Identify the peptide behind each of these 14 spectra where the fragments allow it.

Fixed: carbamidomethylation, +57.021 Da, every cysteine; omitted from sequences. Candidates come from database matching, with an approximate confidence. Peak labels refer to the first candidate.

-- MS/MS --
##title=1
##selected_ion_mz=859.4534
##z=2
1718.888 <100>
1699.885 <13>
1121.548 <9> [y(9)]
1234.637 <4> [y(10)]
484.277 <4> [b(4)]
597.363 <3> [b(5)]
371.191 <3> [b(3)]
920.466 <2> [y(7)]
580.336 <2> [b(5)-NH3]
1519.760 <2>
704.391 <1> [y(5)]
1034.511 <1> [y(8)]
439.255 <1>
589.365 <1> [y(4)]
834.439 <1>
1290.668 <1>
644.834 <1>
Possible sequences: {"QELILSNSEDK[+86.0368]SIR": "85%"}
Formula: C72H124N20O28
Mass error: +1.7 ppm
Backbone bonds with an ion: 7 of 13
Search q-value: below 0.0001

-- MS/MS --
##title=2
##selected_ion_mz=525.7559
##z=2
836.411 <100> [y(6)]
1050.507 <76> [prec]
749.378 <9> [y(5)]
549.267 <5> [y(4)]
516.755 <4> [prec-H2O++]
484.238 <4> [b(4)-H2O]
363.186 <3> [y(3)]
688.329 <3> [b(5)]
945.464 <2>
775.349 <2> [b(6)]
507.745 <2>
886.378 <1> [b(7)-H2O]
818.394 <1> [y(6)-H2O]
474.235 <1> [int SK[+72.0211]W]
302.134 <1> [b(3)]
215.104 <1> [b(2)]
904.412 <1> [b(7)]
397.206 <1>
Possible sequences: {"DVSK[+72.0211]WSEK": "75%"}

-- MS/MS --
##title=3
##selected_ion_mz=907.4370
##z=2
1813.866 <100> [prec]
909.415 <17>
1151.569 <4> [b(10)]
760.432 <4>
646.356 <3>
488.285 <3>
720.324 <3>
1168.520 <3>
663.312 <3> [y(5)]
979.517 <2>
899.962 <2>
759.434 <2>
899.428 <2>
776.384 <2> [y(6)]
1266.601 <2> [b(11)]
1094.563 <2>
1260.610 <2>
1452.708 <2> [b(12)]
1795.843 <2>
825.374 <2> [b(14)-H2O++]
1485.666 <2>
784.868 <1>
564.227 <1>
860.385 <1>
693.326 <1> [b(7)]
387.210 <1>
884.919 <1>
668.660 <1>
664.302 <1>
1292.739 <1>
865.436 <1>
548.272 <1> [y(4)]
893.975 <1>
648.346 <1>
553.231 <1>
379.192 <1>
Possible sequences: {"SFSVQSGMK[+86.0368]LDWSQK": "35%"}

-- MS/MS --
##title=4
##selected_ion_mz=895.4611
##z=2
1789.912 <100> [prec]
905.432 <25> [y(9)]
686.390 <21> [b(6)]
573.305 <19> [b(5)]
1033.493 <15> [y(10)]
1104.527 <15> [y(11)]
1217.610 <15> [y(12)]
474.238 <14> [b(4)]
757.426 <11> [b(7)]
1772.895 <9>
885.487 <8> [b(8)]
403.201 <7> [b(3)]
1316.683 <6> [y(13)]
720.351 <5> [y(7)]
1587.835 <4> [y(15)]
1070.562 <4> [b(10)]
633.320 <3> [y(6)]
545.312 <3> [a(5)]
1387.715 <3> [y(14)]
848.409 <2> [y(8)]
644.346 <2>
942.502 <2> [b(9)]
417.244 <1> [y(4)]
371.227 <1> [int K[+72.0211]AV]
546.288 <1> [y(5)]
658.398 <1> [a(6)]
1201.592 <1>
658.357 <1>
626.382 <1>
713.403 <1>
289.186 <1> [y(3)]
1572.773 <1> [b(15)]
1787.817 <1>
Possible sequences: {"MAK[+72.0211]AVLAQGQSSEQAAK": "90%"}
Formula: C74H128N22O27S
Mass error: +2.0 ppm
Backbone bonds with an ion: 14 of 16
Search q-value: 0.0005

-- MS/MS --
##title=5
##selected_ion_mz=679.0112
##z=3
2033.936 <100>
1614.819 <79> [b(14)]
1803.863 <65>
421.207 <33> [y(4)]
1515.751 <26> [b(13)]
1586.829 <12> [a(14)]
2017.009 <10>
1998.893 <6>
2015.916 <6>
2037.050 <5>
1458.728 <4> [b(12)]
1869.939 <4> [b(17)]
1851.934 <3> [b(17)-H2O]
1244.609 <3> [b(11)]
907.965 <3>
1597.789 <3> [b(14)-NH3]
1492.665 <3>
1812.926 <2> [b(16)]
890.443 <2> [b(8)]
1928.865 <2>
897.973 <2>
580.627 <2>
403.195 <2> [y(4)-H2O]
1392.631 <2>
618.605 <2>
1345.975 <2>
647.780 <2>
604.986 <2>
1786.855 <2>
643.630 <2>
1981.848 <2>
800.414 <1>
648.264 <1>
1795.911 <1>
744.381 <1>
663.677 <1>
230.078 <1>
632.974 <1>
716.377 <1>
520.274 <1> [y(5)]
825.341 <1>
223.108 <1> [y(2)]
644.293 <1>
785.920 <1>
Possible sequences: {"THLSLSHNPEQK[+86.0368]GVPTGF": "40%"}

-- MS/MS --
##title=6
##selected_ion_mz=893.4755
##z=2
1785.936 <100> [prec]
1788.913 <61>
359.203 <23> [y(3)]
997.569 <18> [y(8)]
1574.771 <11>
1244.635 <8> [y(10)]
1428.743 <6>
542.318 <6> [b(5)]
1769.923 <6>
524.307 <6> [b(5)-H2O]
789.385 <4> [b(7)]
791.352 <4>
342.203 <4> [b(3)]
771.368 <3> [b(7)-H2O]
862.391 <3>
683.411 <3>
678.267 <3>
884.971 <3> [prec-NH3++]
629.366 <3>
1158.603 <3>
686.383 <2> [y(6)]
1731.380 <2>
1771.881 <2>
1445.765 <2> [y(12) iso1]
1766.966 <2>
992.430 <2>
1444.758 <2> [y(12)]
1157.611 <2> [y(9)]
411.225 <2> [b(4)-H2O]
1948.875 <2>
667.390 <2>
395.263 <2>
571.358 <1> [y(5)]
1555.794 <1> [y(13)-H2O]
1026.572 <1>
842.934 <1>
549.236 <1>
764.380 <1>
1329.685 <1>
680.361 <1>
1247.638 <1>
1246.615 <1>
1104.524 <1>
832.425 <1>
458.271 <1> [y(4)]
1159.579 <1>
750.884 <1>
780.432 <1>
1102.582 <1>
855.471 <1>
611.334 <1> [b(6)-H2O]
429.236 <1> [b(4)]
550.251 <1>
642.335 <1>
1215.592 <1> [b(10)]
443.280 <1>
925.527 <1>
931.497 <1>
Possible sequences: {"VLESLSCPK[+86.0368]DLVPSR": "90%"}
Formula: C77H132N20O26S
Mass error: +1.2 ppm
Backbone bonds with an ion: 9 of 14
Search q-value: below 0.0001

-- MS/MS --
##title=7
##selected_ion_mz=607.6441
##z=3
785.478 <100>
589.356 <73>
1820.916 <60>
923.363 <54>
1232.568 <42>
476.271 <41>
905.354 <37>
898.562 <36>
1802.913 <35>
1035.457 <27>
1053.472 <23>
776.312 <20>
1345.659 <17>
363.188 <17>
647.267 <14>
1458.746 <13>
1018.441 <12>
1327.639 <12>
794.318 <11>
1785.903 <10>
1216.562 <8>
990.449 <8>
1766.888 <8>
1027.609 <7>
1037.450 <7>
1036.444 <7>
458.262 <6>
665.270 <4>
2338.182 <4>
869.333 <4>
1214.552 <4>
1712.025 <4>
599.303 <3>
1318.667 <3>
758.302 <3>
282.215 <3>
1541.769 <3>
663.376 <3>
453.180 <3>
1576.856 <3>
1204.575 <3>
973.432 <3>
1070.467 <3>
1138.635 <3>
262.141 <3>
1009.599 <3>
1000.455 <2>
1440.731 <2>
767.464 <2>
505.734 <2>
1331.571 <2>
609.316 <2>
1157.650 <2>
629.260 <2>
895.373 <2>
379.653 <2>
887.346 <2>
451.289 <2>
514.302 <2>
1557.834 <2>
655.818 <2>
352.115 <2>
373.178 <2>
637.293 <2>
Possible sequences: unassigned

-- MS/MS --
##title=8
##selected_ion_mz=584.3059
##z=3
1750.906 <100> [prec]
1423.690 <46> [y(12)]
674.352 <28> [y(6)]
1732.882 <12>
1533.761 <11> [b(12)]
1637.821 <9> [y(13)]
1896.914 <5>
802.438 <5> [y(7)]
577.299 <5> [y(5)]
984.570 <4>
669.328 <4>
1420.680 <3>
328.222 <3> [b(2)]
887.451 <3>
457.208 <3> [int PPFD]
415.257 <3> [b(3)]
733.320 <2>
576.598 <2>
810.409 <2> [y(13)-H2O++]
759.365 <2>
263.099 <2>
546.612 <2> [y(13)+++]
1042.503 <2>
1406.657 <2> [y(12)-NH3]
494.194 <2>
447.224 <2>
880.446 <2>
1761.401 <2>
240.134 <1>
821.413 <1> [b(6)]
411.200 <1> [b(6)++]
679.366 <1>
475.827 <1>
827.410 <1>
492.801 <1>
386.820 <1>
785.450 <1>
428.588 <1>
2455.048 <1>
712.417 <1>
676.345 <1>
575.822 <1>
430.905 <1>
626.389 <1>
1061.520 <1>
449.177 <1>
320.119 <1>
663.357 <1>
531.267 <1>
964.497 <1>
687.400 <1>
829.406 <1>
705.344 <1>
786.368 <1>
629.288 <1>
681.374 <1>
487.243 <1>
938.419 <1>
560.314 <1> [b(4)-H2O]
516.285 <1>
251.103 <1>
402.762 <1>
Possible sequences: {"LK[+86.0368]SYENQKPPFDAK": "90%"}
Formula: C80H123N19O25
Mass error: +1.2 ppm
Backbone bonds with an ion: 8 of 13
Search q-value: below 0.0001

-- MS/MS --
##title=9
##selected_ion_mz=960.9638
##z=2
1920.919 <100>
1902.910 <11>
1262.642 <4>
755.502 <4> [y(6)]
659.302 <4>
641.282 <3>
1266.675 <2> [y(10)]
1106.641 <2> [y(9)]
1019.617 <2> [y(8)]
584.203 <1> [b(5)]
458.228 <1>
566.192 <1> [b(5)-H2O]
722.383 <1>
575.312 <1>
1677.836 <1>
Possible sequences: {"M[+15.9949]DGTYACSYTPLK[+86.0368]AIK": "35%"}

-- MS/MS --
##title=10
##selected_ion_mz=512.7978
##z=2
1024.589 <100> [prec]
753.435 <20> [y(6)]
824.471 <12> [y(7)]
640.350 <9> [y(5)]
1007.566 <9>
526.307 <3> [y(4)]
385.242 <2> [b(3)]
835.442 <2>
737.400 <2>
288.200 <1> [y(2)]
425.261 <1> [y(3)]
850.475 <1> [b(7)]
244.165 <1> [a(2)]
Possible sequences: {"K[+72.0211]ALNTHLR": "90%"}
Formula: C44H77N15O13
Mass error: -1.4 ppm
Backbone bonds with an ion: 7 of 7
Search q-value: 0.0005

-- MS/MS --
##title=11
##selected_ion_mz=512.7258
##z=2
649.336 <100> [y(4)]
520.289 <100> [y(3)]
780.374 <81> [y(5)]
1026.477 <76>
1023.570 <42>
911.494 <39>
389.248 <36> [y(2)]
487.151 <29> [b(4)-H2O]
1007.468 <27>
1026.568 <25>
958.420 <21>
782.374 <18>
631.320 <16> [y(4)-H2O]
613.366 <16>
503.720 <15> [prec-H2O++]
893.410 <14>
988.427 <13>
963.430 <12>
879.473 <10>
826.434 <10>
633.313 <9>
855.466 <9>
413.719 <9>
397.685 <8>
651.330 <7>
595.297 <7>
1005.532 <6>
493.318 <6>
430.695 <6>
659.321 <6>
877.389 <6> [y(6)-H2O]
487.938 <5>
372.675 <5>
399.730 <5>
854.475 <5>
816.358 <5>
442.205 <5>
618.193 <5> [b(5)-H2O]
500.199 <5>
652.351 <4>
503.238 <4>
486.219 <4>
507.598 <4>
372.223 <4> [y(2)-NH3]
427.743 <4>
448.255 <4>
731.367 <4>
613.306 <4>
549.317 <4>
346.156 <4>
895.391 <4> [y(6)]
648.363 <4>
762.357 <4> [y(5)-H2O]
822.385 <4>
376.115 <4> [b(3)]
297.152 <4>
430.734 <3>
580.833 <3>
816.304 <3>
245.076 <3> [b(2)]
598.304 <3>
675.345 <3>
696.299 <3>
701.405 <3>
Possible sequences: {"EDMEMK[+86.0368]R": "90%"}
Formula: C40H69N11O16S2
Mass error: +0.5 ppm
Backbone bonds with an ion: 5 of 6
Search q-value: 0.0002

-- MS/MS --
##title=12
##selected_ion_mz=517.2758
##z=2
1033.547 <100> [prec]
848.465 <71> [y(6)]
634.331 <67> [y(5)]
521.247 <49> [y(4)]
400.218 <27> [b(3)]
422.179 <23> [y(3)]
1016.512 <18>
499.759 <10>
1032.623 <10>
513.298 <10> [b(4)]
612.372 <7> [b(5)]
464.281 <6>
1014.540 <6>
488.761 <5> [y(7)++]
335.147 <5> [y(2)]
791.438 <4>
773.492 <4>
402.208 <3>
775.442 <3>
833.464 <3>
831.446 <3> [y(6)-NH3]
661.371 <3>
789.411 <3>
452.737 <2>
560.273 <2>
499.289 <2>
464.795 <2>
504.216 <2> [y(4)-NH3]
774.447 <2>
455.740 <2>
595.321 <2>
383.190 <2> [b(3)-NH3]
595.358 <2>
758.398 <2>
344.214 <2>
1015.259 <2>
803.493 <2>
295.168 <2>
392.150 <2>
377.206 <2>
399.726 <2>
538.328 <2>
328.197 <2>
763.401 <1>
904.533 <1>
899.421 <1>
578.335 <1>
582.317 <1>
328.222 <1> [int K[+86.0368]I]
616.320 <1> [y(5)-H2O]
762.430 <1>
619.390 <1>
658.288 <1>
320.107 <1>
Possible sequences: {"GQK[+86.0368]IVSCR": "90%"}
Formula: C42H76N14O14S
Mass error: -1.5 ppm
Backbone bonds with an ion: 6 of 7
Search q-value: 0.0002

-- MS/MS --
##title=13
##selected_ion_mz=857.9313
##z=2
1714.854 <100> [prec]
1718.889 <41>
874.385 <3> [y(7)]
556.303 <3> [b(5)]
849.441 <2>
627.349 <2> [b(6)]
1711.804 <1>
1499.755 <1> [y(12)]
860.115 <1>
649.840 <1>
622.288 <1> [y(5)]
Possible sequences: {"NTLQVAK[+86.0368]DHFNEGR": "35%"}

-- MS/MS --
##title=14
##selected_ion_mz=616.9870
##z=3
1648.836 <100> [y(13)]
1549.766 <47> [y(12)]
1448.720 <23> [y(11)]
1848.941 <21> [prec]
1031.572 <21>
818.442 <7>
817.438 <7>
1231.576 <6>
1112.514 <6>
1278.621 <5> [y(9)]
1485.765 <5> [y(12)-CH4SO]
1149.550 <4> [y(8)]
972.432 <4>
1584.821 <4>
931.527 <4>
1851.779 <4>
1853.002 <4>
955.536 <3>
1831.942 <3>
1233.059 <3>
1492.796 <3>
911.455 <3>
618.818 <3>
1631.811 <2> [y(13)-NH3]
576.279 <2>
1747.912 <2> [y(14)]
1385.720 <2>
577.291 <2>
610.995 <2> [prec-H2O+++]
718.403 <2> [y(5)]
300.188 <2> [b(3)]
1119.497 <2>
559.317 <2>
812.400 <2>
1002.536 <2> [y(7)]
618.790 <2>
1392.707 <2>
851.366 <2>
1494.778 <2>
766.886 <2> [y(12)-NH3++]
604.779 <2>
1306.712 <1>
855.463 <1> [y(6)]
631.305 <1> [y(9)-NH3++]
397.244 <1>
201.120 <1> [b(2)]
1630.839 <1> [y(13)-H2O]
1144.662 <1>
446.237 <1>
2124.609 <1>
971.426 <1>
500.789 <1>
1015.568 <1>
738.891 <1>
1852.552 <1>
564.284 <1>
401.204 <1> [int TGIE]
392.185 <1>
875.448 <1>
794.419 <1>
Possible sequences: {"TVVTGIEM[+15.9949]FHK[+86.0368]SLER": "85%"}
Formula: C81H133N21O26S
Mass error: -3.2 ppm
Backbone bonds with an ion: 9 of 14
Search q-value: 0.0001

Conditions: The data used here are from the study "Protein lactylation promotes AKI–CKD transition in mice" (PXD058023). The origin of the sample is Mus musculus. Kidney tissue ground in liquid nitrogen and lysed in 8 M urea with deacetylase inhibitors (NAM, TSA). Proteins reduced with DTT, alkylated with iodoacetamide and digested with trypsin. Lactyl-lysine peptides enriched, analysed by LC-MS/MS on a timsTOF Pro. Protease: trypsin. Tandem mass spectra were obtained on timsTOF Pro. Fragment peaks have been charge-reduced to 1+ wherever their charge could be determined.